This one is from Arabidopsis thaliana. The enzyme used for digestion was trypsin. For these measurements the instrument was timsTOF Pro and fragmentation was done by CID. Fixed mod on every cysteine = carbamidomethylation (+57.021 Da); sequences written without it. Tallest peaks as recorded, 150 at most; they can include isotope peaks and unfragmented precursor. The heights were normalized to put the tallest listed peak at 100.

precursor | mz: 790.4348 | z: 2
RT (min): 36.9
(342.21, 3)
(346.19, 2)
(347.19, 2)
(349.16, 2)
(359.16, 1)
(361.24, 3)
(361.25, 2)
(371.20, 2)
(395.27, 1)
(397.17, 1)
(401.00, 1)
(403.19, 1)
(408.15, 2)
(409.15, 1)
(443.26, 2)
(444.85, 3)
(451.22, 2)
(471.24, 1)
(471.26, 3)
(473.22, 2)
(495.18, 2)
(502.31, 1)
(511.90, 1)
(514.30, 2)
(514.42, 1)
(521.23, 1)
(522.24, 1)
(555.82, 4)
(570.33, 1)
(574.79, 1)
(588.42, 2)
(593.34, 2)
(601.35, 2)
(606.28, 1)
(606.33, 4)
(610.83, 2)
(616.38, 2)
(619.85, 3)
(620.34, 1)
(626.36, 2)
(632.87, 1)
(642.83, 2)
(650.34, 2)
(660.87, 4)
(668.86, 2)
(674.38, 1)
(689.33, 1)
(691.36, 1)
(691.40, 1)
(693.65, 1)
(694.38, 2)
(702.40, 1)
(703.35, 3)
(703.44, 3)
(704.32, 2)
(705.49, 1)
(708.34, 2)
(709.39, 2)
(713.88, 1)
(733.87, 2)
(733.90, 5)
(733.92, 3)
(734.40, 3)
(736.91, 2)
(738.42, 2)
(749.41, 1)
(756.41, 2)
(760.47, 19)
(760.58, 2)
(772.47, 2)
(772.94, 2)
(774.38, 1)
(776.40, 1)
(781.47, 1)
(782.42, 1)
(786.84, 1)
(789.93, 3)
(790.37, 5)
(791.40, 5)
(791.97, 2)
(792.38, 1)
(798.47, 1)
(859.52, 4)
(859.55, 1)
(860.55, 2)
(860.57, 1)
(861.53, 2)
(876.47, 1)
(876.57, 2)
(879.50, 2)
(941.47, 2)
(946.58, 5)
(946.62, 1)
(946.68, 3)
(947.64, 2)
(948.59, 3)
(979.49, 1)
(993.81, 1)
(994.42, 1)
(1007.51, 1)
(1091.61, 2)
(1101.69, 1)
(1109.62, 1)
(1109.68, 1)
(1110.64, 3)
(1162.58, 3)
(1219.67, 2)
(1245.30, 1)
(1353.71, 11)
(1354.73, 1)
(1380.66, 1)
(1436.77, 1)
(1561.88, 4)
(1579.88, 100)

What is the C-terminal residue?
K, lysine.

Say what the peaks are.
y3 361.24; y5 588.42; y6 703.44; y7 760.47; y8 859.52; y9 946.58; y10 1109.62; y11^2 619.85; y12 1353.71; y13^2 733.90; b3 342.21; b4 471.24; y10-H2O 1091.61; y11-H2O^2 610.83; p 1579.88; y13^2 isotope 734.40

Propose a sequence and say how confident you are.
ILDEYSVGDKVTLK - 0.99

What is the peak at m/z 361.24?
m/z 361.24 is labelled y3, which refers to the last 3 residues (TLK), charge 1+.

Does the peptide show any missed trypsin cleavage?
Cleavage did not occur after K10; the total is 1.